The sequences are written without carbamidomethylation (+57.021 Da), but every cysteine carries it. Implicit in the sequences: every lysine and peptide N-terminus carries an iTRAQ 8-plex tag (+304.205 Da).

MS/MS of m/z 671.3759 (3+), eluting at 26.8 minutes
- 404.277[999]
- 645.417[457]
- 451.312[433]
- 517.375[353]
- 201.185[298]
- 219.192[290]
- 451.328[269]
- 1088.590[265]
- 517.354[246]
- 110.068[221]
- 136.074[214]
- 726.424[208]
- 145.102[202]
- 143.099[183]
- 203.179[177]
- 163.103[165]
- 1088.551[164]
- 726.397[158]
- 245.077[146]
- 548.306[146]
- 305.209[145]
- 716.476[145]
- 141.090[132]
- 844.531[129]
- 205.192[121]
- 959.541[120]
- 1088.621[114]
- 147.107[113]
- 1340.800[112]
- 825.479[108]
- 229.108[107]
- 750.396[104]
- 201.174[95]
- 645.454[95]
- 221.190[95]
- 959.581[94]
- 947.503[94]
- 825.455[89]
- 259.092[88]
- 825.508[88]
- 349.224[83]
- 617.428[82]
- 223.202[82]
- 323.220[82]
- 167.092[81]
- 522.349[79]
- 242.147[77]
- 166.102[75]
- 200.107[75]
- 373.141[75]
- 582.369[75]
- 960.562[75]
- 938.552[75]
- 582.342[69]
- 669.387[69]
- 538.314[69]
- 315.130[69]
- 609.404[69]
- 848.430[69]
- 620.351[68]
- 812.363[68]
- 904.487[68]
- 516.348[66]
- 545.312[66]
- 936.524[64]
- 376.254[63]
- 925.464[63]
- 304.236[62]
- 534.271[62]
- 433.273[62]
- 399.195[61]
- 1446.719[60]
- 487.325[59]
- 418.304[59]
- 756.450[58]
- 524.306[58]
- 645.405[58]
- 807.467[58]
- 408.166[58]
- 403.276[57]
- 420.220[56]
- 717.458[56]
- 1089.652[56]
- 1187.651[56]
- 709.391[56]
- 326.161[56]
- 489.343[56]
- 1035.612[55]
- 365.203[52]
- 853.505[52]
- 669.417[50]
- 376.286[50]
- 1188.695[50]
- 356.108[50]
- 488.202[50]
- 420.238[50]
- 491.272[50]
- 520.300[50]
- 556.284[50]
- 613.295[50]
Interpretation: VLQAQDEVVGSMK
Certainty: secure
Alternatives: none found
Calculated mass: 2011.1233 Da
Error: -8.7 ppm
Bonds covered: 11 of 12
Observed mass: 2011.106 Da
Stretches of unproven order: A4-Q5
Annotation: 451.312 y1 | 582.369 y2 | 669.387 y3 | 726.424 y4 | 825.479 y5 | 404.277 b1 | 517.375 b2 | 645.417 b3 | 844.531 b5 | 959.541 b6 | 1088.590 b7 | 1187.651 b8 | 709.391 y4-NH3 | 807.467 y5-H2O | 376.286 a1 | 617.428 a3 | 315.130 internal AQD | 305.209 cleaved tag

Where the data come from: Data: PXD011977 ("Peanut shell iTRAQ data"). Taxon: Arachis hypogaea. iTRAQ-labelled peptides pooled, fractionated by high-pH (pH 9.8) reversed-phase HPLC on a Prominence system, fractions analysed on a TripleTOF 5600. Conditions of this sample: run type: fraction series; material: shell; extract: high-pH reversed-phase peptide fraction; itraq channels: mixed treatment conditions. The sample was digested using trypsin. Acquisition was done on TripleTOF 5600.